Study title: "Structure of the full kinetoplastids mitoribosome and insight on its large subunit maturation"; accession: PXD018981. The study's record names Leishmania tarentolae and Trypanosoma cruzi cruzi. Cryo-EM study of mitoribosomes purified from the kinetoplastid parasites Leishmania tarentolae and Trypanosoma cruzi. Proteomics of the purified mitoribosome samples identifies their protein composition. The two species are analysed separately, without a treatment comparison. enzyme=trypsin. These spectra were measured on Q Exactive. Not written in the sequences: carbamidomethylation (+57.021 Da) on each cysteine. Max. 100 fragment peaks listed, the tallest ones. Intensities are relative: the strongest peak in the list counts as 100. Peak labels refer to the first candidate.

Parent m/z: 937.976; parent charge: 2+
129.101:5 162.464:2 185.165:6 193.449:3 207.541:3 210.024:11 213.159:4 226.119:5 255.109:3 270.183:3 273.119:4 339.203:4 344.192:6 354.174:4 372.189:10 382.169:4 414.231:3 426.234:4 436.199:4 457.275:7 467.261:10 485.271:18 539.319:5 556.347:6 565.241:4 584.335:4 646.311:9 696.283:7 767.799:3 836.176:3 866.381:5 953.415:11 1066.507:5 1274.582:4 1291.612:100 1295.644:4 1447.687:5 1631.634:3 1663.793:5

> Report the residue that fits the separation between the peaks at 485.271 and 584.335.
Peak-to-peak difference 99.064; matches valine (V), residue mass 99.068.

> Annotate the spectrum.
185.165 → a2
213.159 → b2
226.119 → internal PQ
273.119 → internal AGSG
339.203 → internal PQL
426.234 → internal PQLS
436.199 → y3
457.275 → a6
467.261 → b6-18
485.271 → b6
556.347 → a7
565.241 → y4
584.335 → b7
646.311 → y11^2+
696.283 → y5
866.381 → y7
953.415 → y8
1066.507 → y9
1274.582 → y11-17
1291.612 → y11
1447.687 → y13

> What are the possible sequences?
LVAGSGVPQLSAVMECTR (confidence 99%)

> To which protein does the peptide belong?
GMP reductase (GMPR, A0A2V2VEC8, Trypanosoma cruzi), residues 322 to 339.